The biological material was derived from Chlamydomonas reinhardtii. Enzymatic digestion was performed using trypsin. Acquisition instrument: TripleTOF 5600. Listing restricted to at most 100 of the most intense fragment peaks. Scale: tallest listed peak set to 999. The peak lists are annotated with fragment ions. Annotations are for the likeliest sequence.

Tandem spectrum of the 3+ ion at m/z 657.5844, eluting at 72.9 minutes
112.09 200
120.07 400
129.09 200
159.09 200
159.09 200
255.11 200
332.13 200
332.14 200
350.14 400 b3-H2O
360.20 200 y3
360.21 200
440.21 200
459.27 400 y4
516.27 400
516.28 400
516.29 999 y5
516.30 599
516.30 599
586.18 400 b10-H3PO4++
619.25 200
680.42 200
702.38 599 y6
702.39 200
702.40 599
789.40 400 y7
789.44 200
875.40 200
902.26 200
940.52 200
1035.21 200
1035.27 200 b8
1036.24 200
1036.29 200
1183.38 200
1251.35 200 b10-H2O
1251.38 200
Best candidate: HETSS[Phospho]MS[Phospho]DFSWGVANR - 0.20 / HETS[Phospho]S[Phospho]MSDFSWGVANR - 0.15 / HET[Phospho]SS[Phospho]MSDFSWGVANR - 0.15 / HETS[Phospho]SMS[Phospho]DFSWGVANR - 0.15
Localization is not certain.